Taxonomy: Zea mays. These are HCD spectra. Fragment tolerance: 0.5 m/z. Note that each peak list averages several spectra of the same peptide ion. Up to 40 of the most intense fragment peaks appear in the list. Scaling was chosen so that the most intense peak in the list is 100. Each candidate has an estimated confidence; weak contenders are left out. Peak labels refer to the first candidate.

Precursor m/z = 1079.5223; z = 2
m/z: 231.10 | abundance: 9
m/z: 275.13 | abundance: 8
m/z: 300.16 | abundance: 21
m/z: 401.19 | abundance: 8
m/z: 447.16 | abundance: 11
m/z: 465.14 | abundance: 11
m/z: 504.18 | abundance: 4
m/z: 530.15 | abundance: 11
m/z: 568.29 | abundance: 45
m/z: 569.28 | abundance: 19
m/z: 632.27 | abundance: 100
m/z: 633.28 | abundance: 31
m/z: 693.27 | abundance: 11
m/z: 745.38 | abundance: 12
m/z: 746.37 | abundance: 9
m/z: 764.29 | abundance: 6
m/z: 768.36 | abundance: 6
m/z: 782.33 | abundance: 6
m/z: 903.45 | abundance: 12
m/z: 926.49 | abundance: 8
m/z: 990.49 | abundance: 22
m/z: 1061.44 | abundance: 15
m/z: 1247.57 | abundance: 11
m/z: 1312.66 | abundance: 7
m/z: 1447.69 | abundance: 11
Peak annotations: y2 at 275.13, b3 at 300.16, b4 at 447.16, b5-18 at 530.15, y5 at 632.27, y5 13C at 633.28, b6-18 at 693.27, y6 at 745.38, b7-18 at 764.29, b7 at 782.33, y8 at 903.45, y9 at 990.49, y10 at 1061.44, y12 at 1247.57, y14 at 1447.69
Proposed sequence: EAVFTYAEDAASASLPLM[Oxidation]QK
Estimated confidence: almost certain, 99%
Lower-ranked matches: nothing close
Mods: oxidation on M18
Molecular formula: C95H148N22O33S
Share of listed intensity explained: 69%
Backbone bonds with an ion: 11 of 19
Order taken from the database: E1-V3, T5-Y6, D9-A10, A13-S14, P16-M18, Q19-K20